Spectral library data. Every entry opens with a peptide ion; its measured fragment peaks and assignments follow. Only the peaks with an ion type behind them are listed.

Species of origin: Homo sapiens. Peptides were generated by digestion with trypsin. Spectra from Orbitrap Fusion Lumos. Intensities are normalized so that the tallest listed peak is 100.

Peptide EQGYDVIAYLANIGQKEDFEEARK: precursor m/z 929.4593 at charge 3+
129.102 [32] = y1-H2O; 136.076 [35] = immonium Y; 240.098 [70] = b2-H2O; 258.109 [33] = b2;
297.119 [47] = b3-H2O; 315.130 [29] = b3; 336.118 [42] = internal GYD; 575.210 [60] = b5-H2O;
674.282 [19] = b6-H2O; 779.405 [29] = y6; 817.911 [40] = y14^2; 874.453 [38] = y15^2;
874.953 [44] = y15^2+i; 955.985 [23] = y16^2; 956.487 [39] = y16^2+i; 991.501 [47] = y17^2;
992.005 [100] = y17^2+i; 1023.476 [26] = y8; 1048.049 [70] = y18^2; 1151.560 [26] = y9;
1155.097 [25] = y20^2; 1155.592 [59] = y20^2+i; 1265.130 [28] = y22^2; 1336.653 [45] = y11;
1563.790 [24] = y13; 1634.818 [25] = y14
Confidence in the match: confident, 99%

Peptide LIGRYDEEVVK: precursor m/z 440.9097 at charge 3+
102.055 [4] = immonium E; 129.102 [23] = y1-H2O; 130.086 [27] = y1-NH3; 136.076 [5] = immonium Y;
147.113 [49] = y1; 199.181 [68] = a2; 227.175 [6] = b2; 228.170 [6] = y2-H2O;
246.181 [31] = y2; 327.213 [3] = internal IGR; 345.250 [8] = y3; 474.290 [2] = y4;
492.219 [10] = internal GRYD; 539.270 [3] = y9-NH3^2; 547.778 [100] = y9^2; 603.337 [3] = y5;
604.320 [54] = y10^2; 718.368 [3] = y6; 881.426 [4] = y7; 976.472 [4] = b8
Confidence in the match: confident, 99%

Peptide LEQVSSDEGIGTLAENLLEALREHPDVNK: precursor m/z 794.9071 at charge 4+
101.071 [6] = immonium Q; 102.055 [4] = immonium E; 110.072 [3] = immonium H; 129.102 [7] = y1-H2O;
130.086 [4] = y1-NH3; 143.118 [4] = internal GI-CO; 157.060 [4] = internal SS-H2O; 171.113 [5] = internal GI;
175.071 [6] = internal SS; 200.139 [16] = internal QV-CO; 215.139 [36] = a2; 228.134 [11] = internal QV;
240.099 [6] = internal EQ-H2O; 243.134 [23] = b2; 245.076 [4] = internal DE; 258.108 [5] = internal EQ;
261.156 [13] = y2; 272.086 [5] = internal SSD-H2O; 290.098 [5] = internal SSD; 297.119 [5] = internal AEN-H2O;
302.098 [10] = internal DEG; 312.156 [5] = internal PDV; 315.132 [6] = internal AEN; 343.198 [6] = a3;
360.224 [15] = y3; 371.192 [45] = b3; 389.130 [6] = internal SDEG; 428.215 [4] = internal LAEN;
442.264 [6] = a4; 470.260 [13] = b4; 539.281 [7] = b5-H2O; 572.304 [46] = y5;
654.340 [7] = y11^2; 710.881 [15] = y12^2; 741.344 [6] = b7-H2O; 824.444 [28] = y14^2;
879.957 [9] = y15-H2O^2; 880.454 [11] = y15-NH3^2; 888.966 [46] = y15^2; 924.483 [80] = y16^2;
927.402 [8] = b9-H2O; 945.415 [16] = b9; 981.026 [33] = y17^2; 994.505 [5] = y8;
1031.545 [18] = y18^2; 1051.056 [28] = y19-H2O^2; 1060.062 [100] = y19^2; 1116.591 [9] = y20^2;
1136.111 [8] = y21-H2O^2; 1145.113 [18] = y21^2; 1307.665 [8] = y11
Confidence in the match: confident, 99%

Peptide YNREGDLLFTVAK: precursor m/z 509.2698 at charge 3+
120.081 [24] = immonium F; 129.102 [7] = y1-H2O; 130.086 [7] = y1-NH3; 136.076 [43] = immonium Y;
147.113 [10] = y1; 200.140 [7] = y2-H2O; 201.123 [6] = y2-NH3; 218.150 [38] = y2;
221.129 [4] = internal FT-CO; 249.124 [8] = internal FT; 317.219 [18] = y3; 368.157 [15] = b6^2;
418.267 [34] = y4; 547.326 [8] = y5-H2O; 565.335 [75] = y5; 678.421 [23] = y6;
681.873 [7] = y12^2; 682.372 [9] = y12^2+i; 718.284 [6] = b6-NH3; 735.308 [100] = b6;
848.391 [53] = b7; 933.480 [5] = a8; 934.483 [6] = a8+i; 961.477 [13] = b8
Confidence in the match: confident, 99%

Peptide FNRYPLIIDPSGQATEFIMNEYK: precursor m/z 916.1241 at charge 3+
120.080 [13] = immonium F; 310.175 [20] = y2; 331.161 [5] = b5-NH3^2; 339.671 [8] = b5^2;
418.219 [19] = b3; 421.210 [8] = y3-H2O; 439.217 [8] = y3; 452.755 [10] = b7^2;
553.258 [18] = y4; 566.812 [6] = b9^2; 581.282 [19] = b4; 684.303 [31] = y5;
791.422 [48] = b6; 797.386 [16] = y6; 807.876 [21] = y14^2; 876.506 [23] = a7;
904.503 [53] = b7; 944.454 [23] = y7; 989.592 [16] = a8; 1017.587 [37] = b8;
1073.499 [11] = y8; 1132.615 [100] = b9; 1174.543 [35] = y9; 1430.662 [6] = y12;
1614.741 [9] = y14
Confidence in the match: confident, 99%